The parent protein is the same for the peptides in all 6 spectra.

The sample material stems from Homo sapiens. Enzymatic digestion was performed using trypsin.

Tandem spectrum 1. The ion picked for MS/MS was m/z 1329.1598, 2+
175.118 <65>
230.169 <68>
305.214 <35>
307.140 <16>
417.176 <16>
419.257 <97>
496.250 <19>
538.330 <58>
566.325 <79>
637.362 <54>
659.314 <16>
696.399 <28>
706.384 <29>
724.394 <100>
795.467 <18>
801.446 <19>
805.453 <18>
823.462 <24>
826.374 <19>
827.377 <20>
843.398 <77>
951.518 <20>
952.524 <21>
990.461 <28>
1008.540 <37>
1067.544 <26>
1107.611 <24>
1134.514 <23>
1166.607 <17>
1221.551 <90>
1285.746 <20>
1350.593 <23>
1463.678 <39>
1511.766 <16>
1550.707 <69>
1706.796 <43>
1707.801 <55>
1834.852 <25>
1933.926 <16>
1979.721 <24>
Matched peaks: 175.118 [y(1) +R] | 496.250 [y(4) +SAY] | 659.314 [y(5) +Y] | 843.398 [y(7) +PS] | 990.461 [y(8) +F] | 1134.514 [y(10) +GS] | 1221.551 [y(11) +S] | 1350.593 [y(12) +E] | 1463.678 [y(13) +L] | 1550.707 [y(14) +S] | 1706.796 [y(16) +GV] | 1834.852 [y(17) +Q] | 1933.926 [y(18) +V] | 419.257 [b(1) +(tmtpro)-N] | 566.325 [b(2) +F] | 637.362 [b(3) +A] | 724.394 [b(4) +S] | 823.462 [b(5) +V] | 951.518 [b(6) +Q] | 1008.540 [b(7) +G] | 1107.611 [b(8) +V] | 826.374 [y(7)-NH3] | 706.384 [b(4)-H2O] | 805.453 [b(5)-H2O] | 538.330 [a(2)] | 696.399 [a(4)] | 795.467 [a(5)] | 305.214 [whole tag] | 827.377 [y(7)-NH3 13C] | 952.524 [b(6) 13C] | 1707.801 [y(16) 13C]
Putative peptide: (tmtpro)-NFASVQGVSLESGSFPSYSAYR
Conf.: very strong
Runners-up: none found

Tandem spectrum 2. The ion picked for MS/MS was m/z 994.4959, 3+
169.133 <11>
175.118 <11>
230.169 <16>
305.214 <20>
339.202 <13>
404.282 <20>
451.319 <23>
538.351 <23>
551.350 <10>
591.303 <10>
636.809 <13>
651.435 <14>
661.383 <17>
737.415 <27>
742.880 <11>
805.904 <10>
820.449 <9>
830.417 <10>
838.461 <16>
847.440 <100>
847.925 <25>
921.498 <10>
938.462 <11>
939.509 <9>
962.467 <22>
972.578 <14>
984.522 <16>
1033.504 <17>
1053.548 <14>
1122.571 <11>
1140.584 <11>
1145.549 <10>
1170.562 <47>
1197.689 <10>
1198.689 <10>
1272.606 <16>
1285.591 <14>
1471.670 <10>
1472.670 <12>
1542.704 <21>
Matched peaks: 175.118 [y(1) +R] | 847.440 [y(7)] | 962.467 [y(8) +D] | 1033.504 [y(9) +A] | 1170.562 [y(10) +H] | 1285.591 [y(11) +D] | 1471.670 [y(12) +W] | 1542.704 [y(13) +A] | 404.282 [b(1) +(tmtpro)-V] | 551.350 [b(2) +F] | 737.415 [b(4) +GE] | 838.461 [b(5) +T] | 939.509 [b(6) +T] | 1053.548 [b(7) +N] | 1140.584 [b(8) +S] | 830.417 [y(7)-NH3] | 820.449 [b(5)-H2O] | 921.498 [b(6)-H2O] | 1122.571 [b(8)-H2O] | 305.214 [whole tag] | 1472.670 [y(12) 13C]
Putative peptide: (tmtpro)-VFGETTNSLSVAWDHADGPVQQYR
Conf.: very strong
Runners-up: none found

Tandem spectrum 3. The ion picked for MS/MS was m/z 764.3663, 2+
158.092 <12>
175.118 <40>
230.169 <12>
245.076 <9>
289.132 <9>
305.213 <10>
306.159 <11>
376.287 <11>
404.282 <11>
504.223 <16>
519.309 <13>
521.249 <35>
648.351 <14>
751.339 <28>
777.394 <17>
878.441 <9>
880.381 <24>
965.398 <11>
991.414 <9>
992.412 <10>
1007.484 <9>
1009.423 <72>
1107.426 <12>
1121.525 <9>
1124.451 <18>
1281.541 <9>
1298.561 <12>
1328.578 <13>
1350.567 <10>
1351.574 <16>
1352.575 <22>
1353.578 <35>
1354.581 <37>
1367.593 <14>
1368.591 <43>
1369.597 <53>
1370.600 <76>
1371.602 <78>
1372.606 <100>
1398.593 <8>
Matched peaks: 175.118 [y(1) +R] | 306.159 [y(2) +M] | 521.249 [y(4) +NT] | 751.339 [y(6) +TE] | 880.381 [y(7) +E] | 1009.423 [y(8) +E] | 1124.451 [y(9) +D] | 404.282 [b(1) +(tmtpro)-V] | 519.309 [b(2) +D] | 648.351 [b(3) +E] | 777.394 [b(4) +E] | 878.441 [b(5) +T] | 1007.484 [b(6) +E] | 1121.525 [b(7) +N] | 158.092 [y(1)-NH3] | 289.132 [y(2)-NH3] | 504.223 [y(4)-NH3] | 991.414 [y(8)-H2O] | 1107.426 [y(9)-NH3] | 376.287 [a(1)] | 245.076 [int. DE] | 305.213 [whole tag] | 992.412 [y(8)-H2O 13C]
Putative peptide: (tmtpro)-VDEETENTMR
Conf.: very strong
Runners-up: none found

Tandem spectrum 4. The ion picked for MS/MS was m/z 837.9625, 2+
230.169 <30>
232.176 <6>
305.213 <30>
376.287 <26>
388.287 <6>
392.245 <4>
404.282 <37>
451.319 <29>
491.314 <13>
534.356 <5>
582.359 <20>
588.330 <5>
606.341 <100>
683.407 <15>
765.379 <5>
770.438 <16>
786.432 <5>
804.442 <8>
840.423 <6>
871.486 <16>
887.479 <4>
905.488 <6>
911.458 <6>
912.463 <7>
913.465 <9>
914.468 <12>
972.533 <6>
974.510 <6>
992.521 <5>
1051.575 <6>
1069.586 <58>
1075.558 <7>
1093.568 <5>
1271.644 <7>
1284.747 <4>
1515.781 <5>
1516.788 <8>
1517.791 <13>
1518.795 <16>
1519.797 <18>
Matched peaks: 451.319 [y(1) +K(tmtpro)] | 582.359 [y(2) +M] | 683.407 [y(3) +T] | 770.438 [y(4) +S] | 871.486 [y(5) +T] | 972.533 [y(6) +T] | 1069.586 [y(7) +P] | 1271.644 [y(9) +SD] | 404.282 [b(1) +(tmtpro)-V] | 491.314 [b(2) +S] | 606.341 [b(3) +D] | 804.442 [b(5) +PT] | 905.488 [b(6) +T] | 992.521 [b(7) +S] | 1093.568 [b(8) +T] | 1051.575 [y(7)-H2O] | 588.330 [b(3)-H2O] | 786.432 [b(5)-H2O] | 887.479 [b(6)-H2O] | 974.510 [b(7)-H2O] | 1075.558 [b(8)-H2O] | 376.287 [a(1)] | 305.213 [whole tag]
Putative peptide: (tmtpro)-VSDPTTSTMK(tmtpro)
Conf.: very strong
Runners-up: none found

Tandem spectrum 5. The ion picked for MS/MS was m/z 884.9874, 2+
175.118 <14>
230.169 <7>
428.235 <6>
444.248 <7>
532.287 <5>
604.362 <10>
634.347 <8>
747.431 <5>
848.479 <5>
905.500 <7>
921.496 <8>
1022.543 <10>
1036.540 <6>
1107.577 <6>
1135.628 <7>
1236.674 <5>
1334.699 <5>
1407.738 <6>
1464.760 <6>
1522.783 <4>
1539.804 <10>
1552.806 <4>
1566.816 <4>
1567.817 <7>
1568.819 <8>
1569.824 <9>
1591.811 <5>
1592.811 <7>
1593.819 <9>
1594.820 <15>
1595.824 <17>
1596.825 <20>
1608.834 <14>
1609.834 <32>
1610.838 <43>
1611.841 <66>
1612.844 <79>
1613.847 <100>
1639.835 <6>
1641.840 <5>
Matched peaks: 175.118 [y(1) +R] | 921.496 [y(8)] | 1022.543 [y(9) +T] | 1135.628 [y(10) +L] | 1236.674 [y(11) +T] | 1407.738 [y(13) +GN] | 634.347 [b(4)] | 747.431 [b(5) +L] | 848.479 [b(6) +T] | 905.500 [b(7) +G] | 1036.540 [b(8) +M] | 1107.577 [b(9) +A] | 1334.699 [b(11) +LN] | 532.287 [y(4)-NH3]
Putative peptide: (tmtpro)-GGNTLTGMALNFIR
Conf.: very strong
Runners-up: none found

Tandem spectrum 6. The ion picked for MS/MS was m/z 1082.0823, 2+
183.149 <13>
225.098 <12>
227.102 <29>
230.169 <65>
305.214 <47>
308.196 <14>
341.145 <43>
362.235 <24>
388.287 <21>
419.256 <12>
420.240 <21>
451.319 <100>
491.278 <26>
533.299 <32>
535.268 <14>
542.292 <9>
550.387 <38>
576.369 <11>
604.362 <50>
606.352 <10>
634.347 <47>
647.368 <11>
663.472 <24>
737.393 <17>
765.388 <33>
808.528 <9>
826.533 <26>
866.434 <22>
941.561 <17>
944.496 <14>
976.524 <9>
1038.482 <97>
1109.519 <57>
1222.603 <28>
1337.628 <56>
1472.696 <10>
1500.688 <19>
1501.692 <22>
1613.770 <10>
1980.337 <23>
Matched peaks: 451.319 [y(1) +K(tmtpro)] | 550.387 [y(2) +V] | 663.472 [y(3) +L] | 826.533 [y(4) +Y] | 941.561 [y(5) +D] | 362.235 [b(1) +(tmtpro)-G] | 419.256 [b(2) +G] | 533.299 [b(3) +N] | 634.347 [b(4) +T] | 765.388 [b(5) +M] | 866.434 [b(6) +T] | 1038.482 [b(8) +GD] | 1109.519 [b(9) +A] | 1222.603 [b(10) +I] | 1337.628 [b(11) +D] | 1500.688 [b(12) +Y] | 1613.770 [b(13) +L] | 808.528 [y(4)-H2O] | 606.352 [a(4)] | 737.393 [a(5)] | 1472.696 [a(12)] | 305.214 [whole tag] | 1501.692 [b(12) 13C]
Putative peptide: (tmtpro)-GGNTMTGDAIDYLVK(tmtpro)
Conf.: very strong
Runners-up: none found

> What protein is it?
Collagen alpha-1(XII) chain (COL12A1, Q99715).